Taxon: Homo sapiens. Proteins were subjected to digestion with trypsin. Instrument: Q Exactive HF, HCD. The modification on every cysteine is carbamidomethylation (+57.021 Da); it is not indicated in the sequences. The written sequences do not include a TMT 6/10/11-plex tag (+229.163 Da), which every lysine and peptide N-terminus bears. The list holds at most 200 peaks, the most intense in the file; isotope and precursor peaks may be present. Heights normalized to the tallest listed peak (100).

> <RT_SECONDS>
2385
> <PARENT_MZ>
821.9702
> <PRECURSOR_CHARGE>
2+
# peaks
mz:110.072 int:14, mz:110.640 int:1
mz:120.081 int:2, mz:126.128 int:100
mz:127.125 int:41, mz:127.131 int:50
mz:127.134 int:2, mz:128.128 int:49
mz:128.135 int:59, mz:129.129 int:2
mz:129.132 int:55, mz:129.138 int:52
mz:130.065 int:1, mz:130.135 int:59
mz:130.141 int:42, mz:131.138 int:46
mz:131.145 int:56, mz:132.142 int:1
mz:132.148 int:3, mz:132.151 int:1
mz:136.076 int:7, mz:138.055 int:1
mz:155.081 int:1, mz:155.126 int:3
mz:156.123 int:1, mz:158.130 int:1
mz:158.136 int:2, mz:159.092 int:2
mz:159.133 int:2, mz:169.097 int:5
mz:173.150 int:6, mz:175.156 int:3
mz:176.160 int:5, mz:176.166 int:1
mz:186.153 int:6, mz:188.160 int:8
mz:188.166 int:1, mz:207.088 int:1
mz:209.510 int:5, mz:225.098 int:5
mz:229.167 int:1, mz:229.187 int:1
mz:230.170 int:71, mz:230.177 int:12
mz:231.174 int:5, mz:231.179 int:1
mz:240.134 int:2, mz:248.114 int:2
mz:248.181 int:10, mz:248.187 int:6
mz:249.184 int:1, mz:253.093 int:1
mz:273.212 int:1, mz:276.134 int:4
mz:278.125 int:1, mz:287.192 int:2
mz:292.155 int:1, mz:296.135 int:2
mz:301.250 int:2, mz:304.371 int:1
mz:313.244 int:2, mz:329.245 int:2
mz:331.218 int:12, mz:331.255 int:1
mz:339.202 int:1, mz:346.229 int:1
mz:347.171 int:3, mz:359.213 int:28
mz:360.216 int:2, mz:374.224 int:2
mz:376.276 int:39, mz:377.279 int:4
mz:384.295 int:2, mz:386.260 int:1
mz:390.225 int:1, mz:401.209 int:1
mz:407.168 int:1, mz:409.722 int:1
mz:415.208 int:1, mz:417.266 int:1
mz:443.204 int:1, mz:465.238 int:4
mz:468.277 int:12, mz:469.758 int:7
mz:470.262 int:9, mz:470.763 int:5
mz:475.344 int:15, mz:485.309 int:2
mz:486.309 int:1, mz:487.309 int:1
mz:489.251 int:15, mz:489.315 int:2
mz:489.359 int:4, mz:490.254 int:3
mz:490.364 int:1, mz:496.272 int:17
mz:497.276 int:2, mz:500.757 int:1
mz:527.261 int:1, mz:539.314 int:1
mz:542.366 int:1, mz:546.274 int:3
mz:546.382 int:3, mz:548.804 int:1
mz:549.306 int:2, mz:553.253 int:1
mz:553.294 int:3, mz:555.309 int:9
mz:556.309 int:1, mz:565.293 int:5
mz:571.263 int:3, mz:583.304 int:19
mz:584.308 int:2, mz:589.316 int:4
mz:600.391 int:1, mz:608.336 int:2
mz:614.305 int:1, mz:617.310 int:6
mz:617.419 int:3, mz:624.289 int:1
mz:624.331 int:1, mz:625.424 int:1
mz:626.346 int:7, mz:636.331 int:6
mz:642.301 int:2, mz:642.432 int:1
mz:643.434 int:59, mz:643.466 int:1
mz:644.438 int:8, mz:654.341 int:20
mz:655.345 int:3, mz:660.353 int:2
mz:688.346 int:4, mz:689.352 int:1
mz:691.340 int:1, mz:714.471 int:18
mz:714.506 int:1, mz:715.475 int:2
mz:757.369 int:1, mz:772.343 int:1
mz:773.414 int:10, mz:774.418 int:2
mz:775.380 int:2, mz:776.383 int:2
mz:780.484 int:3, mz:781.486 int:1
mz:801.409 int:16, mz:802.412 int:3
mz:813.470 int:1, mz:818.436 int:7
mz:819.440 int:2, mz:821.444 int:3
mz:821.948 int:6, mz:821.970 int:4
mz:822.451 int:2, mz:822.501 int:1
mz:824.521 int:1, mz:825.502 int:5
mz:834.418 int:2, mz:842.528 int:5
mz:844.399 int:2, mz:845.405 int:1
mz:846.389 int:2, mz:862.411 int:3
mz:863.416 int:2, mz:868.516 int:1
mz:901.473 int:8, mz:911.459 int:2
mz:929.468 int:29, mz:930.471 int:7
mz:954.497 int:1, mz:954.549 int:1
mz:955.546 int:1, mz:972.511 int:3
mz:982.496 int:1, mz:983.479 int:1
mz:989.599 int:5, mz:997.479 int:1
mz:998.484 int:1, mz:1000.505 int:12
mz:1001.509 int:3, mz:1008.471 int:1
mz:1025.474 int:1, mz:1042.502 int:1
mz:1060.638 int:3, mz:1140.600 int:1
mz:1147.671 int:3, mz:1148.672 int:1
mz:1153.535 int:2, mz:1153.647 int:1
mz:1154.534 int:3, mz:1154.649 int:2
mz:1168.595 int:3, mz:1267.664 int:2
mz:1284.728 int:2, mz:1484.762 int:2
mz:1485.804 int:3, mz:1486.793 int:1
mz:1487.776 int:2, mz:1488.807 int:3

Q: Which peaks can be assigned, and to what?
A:
m/z 126.128: reporter
m/z 230.170: whole tag
m/z 128.135: reporter
m/z 643.434: y4
m/z 130.135: reporter
m/z 131.145: reporter
m/z 129.132: reporter
m/z 129.138: reporter
m/z 127.131: reporter
m/z 128.128: reporter
m/z 131.138: reporter
m/z 130.141: reporter
m/z 127.125: reporter
m/z 376.276: y1
m/z 929.468: b6
m/z 359.213: b1
m/z 654.341: b4
m/z 583.304: b3
m/z 714.471: y5
m/z 496.272: b2
m/z 801.409: b5
m/z 475.344: y2
m/z 110.072: H immonium
m/z 1000.505: b7
m/z 331.218: a1
m/z 468.277: a2
m/z 773.414: a5
m/z 555.309: a3
m/z 901.473: a6
m/z 644.438: y4 iso1
m/z 930.471: b6 iso1
m/z 626.346: a4
m/z 636.331: b4-H2O
m/z 565.293: b3-H2O
m/z 225.098: int HS
m/z 825.502: y6-NH3
m/z 169.097: int AP
m/z 989.599: y7
m/z 231.174: whole tag iso1
m/z 842.528: y6
m/z 377.279: y1 iso1
m/z 276.134: int FQ
m/z 465.238: b6²⁺
m/z 821.970: precursor²⁺
m/z 802.412: b5 iso1
m/z 546.382: y3
m/z 1168.595: b9
m/z 972.511: a7
m/z 655.345: b4 iso1
m/z 1060.638: y8
m/z 347.171: int AFQ
m/z 132.148: reporter iso1
m/z 1001.509: b7 iso1
m/z 1147.671: y9
m/z 240.134: int APA
m/z 120.081: F immonium
m/z 1284.728: y10
m/z 1267.664: b10
m/z 296.135: int HSA
m/z 911.459: b6-H2O
m/z 497.276: b2 iso1
m/z 584.308: b3 iso1
m/z 774.418: a5 iso1
m/z 127.134: reporter
m/z 129.129: reporter
m/z 715.475: y5 iso1
m/z 360.216: b1 iso1
m/z 982.496: b7-H2O
m/z 132.142: reporter iso1
m/z 500.757: b7²⁺
m/z 207.088: int HS-H2O
m/z 625.424: y4-H2O
m/z 278.125: int HSA-H2O
m/z 1140.600: a9
m/z 401.209: b5²⁺
m/z 983.479: b7-NH3
m/z 339.202: int APAV
m/z 443.204: int HSAF
m/z 1148.672: y9 iso1
m/z 556.309: a3 iso1

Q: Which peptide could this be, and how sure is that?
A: EHSAFQAPAVK 0.99

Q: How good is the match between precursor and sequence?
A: Error +0.9 ppm vs. calculated m/z 821.9695.

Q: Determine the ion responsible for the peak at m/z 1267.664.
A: m/z 1267.664 is labelled b10, which refers to the first 10 residues (EHSAFQAPAV), charge 1+.

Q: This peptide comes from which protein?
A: Translocating chain-associated membrane protein 1 (TRAM1, Q15629), residues 325 to 335.

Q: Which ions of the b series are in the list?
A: b1, b2, b3, b4, b5, b6, b7, b9 and b10.